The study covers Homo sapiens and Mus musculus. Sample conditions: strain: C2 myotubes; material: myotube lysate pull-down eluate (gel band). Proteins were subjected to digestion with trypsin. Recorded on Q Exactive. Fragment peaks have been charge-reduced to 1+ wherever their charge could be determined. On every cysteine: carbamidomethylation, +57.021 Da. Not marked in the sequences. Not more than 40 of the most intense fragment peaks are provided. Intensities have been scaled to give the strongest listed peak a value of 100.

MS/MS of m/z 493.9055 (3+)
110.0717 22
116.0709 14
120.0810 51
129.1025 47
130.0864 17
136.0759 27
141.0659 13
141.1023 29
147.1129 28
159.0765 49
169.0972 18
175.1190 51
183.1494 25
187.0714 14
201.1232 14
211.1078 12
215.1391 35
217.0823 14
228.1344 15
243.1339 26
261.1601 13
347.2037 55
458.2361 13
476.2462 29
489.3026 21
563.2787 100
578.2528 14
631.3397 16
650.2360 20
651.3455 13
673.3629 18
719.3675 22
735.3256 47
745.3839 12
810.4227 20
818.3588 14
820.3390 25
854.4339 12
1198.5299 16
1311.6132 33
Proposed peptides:
  APLDNDIGVSEATR with a sodium ion in place of a proton (+21.982 Da); the site is not settled 90%
Protein: Beta-galactosidase (lacZ, P00722)
Fragment matches: 563.2787 is y5 | 347.2037 is y3 | 175.1190 is y1 | 1311.6132 is y12 | 476.2462 is y4 | 141.1023 is a2 | 719.3675 is y7 | 169.0972 is b2 | 1198.5299 is y11 | 818.3588 is b8 | 458.2361 is y4-H2O